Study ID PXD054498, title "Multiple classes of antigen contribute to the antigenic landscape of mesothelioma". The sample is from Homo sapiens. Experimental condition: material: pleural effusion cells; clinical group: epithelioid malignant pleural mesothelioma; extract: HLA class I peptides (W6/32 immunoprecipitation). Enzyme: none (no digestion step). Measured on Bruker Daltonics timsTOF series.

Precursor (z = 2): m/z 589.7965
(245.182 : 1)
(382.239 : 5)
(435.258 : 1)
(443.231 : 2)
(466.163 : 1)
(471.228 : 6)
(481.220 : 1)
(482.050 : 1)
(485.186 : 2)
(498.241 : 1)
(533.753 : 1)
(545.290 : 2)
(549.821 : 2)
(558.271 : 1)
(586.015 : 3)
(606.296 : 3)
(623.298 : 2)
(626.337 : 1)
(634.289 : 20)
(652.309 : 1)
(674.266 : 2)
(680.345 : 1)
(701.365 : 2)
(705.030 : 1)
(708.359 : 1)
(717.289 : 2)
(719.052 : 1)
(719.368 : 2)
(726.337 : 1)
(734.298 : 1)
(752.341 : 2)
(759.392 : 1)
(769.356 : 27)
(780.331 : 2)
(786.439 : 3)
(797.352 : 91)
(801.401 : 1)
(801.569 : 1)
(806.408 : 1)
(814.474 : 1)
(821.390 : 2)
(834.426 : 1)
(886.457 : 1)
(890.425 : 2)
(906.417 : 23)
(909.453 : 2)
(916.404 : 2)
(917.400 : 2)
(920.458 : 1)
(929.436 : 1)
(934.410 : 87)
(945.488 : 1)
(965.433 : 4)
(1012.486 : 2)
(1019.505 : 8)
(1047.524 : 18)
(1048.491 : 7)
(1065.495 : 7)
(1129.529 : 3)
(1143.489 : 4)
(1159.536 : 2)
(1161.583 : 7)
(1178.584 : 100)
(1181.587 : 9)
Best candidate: NRAEYYHLL - secure, 99%
Molecular formula: C54H79N15O15; Precursor error: -8.1 ppm; Share of listed intensity explained: 80%; Residues the ladder does not order: N1-E4
Peaks accounted for: 245.182: y2, 382.239: y3, 443.231: a4, 471.228: b4, 545.290: y4, 606.296: a5, 634.289: b5, 708.359: y5, 769.356: a6, 780.331: b6-NH3, 797.352: b6, 890.425: y7-H2O, 906.417: a7, 916.404: b7-H2O, 917.400: b7-NH3, 934.410: b7, 1019.505: a8, 1047.524: b8, 1178.584: precursor